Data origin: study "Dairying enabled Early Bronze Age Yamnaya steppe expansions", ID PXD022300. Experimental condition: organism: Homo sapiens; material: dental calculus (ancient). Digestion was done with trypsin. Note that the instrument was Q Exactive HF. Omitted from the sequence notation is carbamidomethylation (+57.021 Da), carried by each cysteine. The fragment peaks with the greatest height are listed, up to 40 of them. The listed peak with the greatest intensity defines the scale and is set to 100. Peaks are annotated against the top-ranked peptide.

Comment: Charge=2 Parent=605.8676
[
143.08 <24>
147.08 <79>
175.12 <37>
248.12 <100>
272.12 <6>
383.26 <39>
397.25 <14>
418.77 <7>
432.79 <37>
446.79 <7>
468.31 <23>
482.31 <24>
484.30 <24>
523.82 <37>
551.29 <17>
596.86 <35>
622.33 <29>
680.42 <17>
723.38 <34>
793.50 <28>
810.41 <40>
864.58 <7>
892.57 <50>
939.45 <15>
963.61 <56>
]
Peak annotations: y1 +Q = 147.08; y2 +T = 248.12; b4 = 484.30; b6 +PV = 680.42; b7 +I = 793.50; b7^2 = 397.25; b8 +V = 892.57; b8^2 = 446.79; b9 +A = 963.61; b9^2 = 482.31; b10-H2O^2 = 523.82; a8 = 864.58; p-H2O^2 = 596.86
Rank 1: RQAKPVIVATQ 99%
Modifications: none
Chemical formula: C53H95N17O15
Precursor error: +1.1 ppm
Intensity explained: 61%
Cleavages seen: 6 of 10
Neutral mass: 1209.721 Da
Specificity: one end was not made by the enzyme
Order not fixed by the main ion series: R1-K4, P5-V6